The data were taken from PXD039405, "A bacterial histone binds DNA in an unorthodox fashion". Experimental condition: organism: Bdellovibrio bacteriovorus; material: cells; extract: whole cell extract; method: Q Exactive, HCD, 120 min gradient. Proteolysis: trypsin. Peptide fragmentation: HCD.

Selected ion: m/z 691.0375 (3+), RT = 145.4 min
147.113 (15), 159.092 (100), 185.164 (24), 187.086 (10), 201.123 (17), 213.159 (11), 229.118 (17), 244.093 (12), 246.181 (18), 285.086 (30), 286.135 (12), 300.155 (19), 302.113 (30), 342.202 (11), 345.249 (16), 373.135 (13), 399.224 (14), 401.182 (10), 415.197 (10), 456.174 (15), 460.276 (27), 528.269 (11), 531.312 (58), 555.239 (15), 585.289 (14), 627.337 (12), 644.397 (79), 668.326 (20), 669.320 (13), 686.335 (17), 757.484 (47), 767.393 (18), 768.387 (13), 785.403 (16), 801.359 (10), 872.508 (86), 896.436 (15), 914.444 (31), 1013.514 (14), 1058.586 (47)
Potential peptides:
- LVDQETVEVWDILADVVK [99%]
Modified residues: none | Calculated mass: 2070.0885 Da | Share of listed intensity explained: 86%
Peaks accounted for:
y1+	147.113
immonium W	159.092
a2+	185.164
internal TV	201.123
b2+	213.159
internal VE	229.118
internal DQ	244.093
y2+	246.181
internal LAD	300.155
internal WD	302.113
internal DIL	342.202
y3+	345.249
internal DQE	373.135
internal LADV	399.224
internal VWD	401.182
internal EVW	415.197
y4+	460.276
y5+	531.312
b5+	585.289
y6+	644.397
b6-H2O+	668.326
b6+	686.335
y7+	757.484
b7-H2O+	767.393
b7+	785.403
y8+	872.508
b8-H2O+	896.436
b8+	914.444
b9+	1013.514
y9+	1058.586